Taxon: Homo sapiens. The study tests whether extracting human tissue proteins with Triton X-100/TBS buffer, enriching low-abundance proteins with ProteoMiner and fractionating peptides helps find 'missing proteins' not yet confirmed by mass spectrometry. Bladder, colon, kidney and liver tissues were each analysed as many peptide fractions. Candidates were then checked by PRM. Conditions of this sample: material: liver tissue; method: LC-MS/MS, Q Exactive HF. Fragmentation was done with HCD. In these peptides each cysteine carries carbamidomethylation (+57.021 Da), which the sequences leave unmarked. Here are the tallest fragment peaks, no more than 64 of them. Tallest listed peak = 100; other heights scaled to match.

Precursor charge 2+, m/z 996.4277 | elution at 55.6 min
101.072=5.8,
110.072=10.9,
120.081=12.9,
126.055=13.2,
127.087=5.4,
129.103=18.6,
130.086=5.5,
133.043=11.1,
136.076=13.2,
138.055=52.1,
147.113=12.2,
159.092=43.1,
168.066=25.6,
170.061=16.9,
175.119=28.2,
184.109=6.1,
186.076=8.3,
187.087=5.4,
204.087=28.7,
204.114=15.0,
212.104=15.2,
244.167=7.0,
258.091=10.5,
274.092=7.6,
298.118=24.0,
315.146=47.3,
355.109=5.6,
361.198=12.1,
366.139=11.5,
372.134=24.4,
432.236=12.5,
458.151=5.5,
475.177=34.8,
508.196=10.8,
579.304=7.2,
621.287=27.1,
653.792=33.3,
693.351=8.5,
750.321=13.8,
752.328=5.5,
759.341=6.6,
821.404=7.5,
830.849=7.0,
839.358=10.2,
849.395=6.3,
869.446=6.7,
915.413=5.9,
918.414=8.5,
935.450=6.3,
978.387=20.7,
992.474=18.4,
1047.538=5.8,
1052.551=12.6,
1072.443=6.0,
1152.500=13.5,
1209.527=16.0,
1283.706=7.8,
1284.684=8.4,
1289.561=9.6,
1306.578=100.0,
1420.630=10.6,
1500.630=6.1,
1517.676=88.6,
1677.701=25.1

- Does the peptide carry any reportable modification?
  No, none.

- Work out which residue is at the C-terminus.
  Arginine [R].

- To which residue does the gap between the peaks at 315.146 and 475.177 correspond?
  Taking the difference yields 160.031, in agreement with cysteine (C) with carbamidomethylation, residue mass 160.031.

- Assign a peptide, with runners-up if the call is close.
  - WQCPNPGCGNQNFAWR (0.99)

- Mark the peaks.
  101.072 = immonium Q, 120.081 = immonium F, 133.043 = immonium C(cam), 159.092 = immonium W, 175.119 = y_1, 184.109 = internal PN-CO, 212.104 = internal PN, 258.091 = internal CP, 298.118 = b_2-NH3, 315.146 = b_2, 361.198 = y_2, 372.134 = internal CPN, 432.236 = y_3, 458.151 = b_3-NH3, 475.177 = b_3, 579.304 = y_4, 653.792 = y_11 2+, 693.351 = y_5, 759.341 = y_13 2+, 821.404 = y_6, 830.849 = y_14-NH3 2+, 839.358 = y_14 2+, 918.414 = y_7-NH3, 935.450 = y_7, 992.474 = y_8, 1152.500 = y_9, 1209.527 = y_10, 1289.561 = y_11-NH3, 1306.578 = y_11, 1420.630 = y_12, 1500.630 = y_13-NH3, 1517.676 = y_13, 1677.701 = y_14